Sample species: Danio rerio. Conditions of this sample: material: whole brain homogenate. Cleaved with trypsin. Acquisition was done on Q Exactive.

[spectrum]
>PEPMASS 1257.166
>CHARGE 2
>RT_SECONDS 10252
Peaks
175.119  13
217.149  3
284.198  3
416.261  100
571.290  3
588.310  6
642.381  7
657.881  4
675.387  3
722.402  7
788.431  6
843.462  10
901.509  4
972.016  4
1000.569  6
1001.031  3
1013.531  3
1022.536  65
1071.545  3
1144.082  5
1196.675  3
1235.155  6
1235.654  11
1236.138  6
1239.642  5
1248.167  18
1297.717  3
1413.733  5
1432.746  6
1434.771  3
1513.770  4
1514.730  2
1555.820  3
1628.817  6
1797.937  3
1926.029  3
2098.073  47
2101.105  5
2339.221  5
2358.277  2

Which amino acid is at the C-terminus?
Arginine, i.e. R.

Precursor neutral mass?
2512.317 Da, the result of (m/z minus 1.00728) times 2.

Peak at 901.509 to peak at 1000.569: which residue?
Observed 99.060, residue mass 99.068, matched to valine (V).

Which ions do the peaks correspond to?
175.119 -> y1, 416.261 -> y4, 588.310 -> y6, 788.431 -> y8, 901.509 -> y9, 1000.569 -> y10, 657.881 -> y13++, 722.402 -> y14++, 843.462 -> y16++, 972.016 -> y19++, 1022.536 -> y20++, 1144.082 -> y23++, 284.198 -> b3, 1513.770 -> b15, 1926.029 -> b19, 2098.073 -> b21, 2339.221 -> b24, 571.290 -> y6-NH3, 1196.675 -> y12-NH3, 1297.717 -> y13-NH3, 1555.820 -> y15-NH3, 1797.937 -> y17-NH3, 1013.531 -> y20-H2O++, 1071.545 -> y21-NH3++, 1248.167 -> parent-H2O++

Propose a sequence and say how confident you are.
ILGADTGAELEETGRVLSIGDGIAR, confident, 99%

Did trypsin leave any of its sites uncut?
1 altogether: after R15.

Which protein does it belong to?
ATP synthase subunit alpha (atp5fa1, Q08BA1), residues 58 to 82.

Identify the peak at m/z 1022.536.
m/z 1022.536: y20++, the last 20 residues (TGAELEETGRVLSIGDGIAR), charge 2+.